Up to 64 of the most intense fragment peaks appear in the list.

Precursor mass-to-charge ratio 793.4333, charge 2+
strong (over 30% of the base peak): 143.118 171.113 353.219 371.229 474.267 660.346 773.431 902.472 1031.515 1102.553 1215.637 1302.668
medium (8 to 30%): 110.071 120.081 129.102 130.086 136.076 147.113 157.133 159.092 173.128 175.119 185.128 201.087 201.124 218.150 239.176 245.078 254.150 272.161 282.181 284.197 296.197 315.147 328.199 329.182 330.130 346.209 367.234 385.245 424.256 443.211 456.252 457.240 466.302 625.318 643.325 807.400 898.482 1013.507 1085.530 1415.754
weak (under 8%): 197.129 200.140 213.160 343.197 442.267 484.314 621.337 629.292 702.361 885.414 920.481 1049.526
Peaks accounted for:
147.113 → y1 +K
218.150 → y2 +A
346.209 → y3 +Q
474.267 → y4 +Q
660.346 → y5 +W
773.431 → y6 +L
902.472 → y7 +E
1031.515 → y8 +E
1102.553 → y9 +A
1215.637 → y10 +L
1302.668 → y11 +S
1415.754 → y12 +L
171.113 → b2 +VA
284.197 → b3 +L
371.229 → b4 +S
484.314 → b5 +L
129.102 → y1-H2O
130.086 → y1-NH3
200.140 → y2-H2O
201.124 → y2-NH3
328.199 → y3-H2O
329.182 → y3-NH3
457.240 → y4-NH3
643.325 → y5-NH3
1013.507 → y8-H2O
1085.530 → y9-NH3
353.219 → b4-H2O
466.302 → b5-H2O
143.118 → a2
157.133 → internal AL-CO
185.128 → internal AL
201.087 → internal AE
254.150 → internal ALS-H2O
272.161 → internal ALS
315.147 → internal WQ
330.130 → internal AEE
385.245 → internal ALSL
443.211 → internal LAEE
159.092 → imm W
Proposed sequence: VALSLAEELWQQAK
Match confidence: 99%
PTMs: none
Explained intensity: 78%
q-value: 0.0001
Order not fixed by the main ion series: V1-A2

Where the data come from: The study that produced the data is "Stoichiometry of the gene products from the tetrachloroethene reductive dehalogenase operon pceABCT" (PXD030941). The origin of the sample is Dehalobacter restrictus. The peptides come from proteins digested with trypsin. MS instrument: Orbitrap Exploris 480 | fragmentation: HCD.